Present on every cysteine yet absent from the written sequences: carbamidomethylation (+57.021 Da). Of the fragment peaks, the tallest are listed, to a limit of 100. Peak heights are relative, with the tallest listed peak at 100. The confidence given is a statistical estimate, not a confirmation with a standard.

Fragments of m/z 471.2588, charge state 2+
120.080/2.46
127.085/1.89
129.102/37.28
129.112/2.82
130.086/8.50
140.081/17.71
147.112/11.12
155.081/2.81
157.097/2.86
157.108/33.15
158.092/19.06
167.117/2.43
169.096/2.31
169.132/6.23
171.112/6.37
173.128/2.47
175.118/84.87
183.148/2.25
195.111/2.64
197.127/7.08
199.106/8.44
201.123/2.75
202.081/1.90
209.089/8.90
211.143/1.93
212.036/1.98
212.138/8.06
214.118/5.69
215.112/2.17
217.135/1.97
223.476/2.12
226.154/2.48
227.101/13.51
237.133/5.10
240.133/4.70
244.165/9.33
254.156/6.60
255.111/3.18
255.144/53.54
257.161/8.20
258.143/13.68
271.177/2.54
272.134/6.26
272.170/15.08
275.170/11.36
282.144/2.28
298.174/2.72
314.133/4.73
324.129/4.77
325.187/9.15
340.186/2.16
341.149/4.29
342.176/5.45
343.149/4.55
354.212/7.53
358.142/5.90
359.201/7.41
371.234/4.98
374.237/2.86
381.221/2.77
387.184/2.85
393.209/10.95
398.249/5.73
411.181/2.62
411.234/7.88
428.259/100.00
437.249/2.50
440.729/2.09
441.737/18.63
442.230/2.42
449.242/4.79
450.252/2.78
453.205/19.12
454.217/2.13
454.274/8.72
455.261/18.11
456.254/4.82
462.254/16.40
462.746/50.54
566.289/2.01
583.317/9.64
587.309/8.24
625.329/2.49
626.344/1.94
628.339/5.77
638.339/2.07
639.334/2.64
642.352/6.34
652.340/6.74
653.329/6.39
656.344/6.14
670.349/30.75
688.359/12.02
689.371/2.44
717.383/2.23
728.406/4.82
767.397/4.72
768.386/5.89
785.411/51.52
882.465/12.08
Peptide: RPTDISPR 0.99
Precursor mass error: -6.3 ppm
Intensity explained: 53%
Bonds covered: 6 of 7
Protein: CST complex subunit CTC1 (Ctc1, Q5SUQ9)
Residues: 1159-1166
Order taken from the database: D4-I5
Interpreted peaks: {"129.112": "a1", "157.108": "y1-H2O", "158.092": "y1-NH3", "171.112": "internal-PT-CO", "173.128": "internal-IS-CO", "175.118": "y1", "199.106": "internal-PT", "201.123": "internal-IS", "237.133": "b2-NH3", "254.156": "b2", "255.144": "y2-NH3", "272.170": "y2", "298.174": "internal-ISP", "314.133": "internal-PTD", "342.176": "y3-NH3", "359.201": "y3", "393.209": "y7(2+)", "453.205": "b4-NH3", "454.274": "y4-H2O", "455.261": "y4-NH3", "462.254": "precursor-H2O(2+)", "462.746": "precursor-NH3(2+)", "566.289": "b5-NH3", "583.317": "b5", "587.309": "y5", "642.352": "a6", "652.340": "b6-H2O", "653.329": "b6-NH3", "670.349": "b6", "688.359": "y6", "767.397": "b7", "768.386": "y7-NH3", "785.411": "y7"}

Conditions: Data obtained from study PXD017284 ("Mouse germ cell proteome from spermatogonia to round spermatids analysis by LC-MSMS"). Sample: Mus musculus. Conditions of this sample: material: male germ cells; fraction: fraction 2. Protein cleavage by trypsin. Fragmentation: HCD; instrument: Q Exactive HF.